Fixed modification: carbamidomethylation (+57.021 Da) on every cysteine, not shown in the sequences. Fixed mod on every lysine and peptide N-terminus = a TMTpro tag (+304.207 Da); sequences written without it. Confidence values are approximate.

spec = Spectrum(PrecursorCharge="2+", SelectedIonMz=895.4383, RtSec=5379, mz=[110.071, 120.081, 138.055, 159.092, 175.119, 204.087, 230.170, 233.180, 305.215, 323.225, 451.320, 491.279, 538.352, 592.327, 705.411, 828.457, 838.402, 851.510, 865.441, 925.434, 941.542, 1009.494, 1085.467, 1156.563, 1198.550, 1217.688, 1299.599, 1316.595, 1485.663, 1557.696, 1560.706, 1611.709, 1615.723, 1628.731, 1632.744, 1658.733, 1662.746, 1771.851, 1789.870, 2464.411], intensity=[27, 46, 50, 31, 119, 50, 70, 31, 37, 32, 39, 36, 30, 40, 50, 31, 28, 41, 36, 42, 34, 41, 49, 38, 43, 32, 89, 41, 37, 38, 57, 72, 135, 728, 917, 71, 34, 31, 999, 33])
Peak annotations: {"p": 1789.870, "y1": 175.119, "y10": 1299.599, "b4": 705.411, "y8": 1085.467, "Imm-F": 120.081, "y9": 1198.550, "y7": 925.434, "b9": 1316.595, "b7": 1009.494, "b3": 592.327, "b8": 1156.563, "intact tag": 305.215, "b2": 491.279, "b5": 865.441, "Imm-W": 159.092, "y6": 838.402}
Assignment: GETLCSGFCLWR (prob. 0.99)
Monoisotopic mass: 1788.8612 Da; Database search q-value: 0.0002; Species: Rattus norvegicus

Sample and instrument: The sample material stems from Rattus norvegicus. Sample conditions: material: hippocampus; time: young adult (8 weeks old at start); tmt mix: ethanol gavage and water gavage rats; fraction: 9. The proteins were cleaved with trypsin. Instrument for these spectra: Q Exactive HF.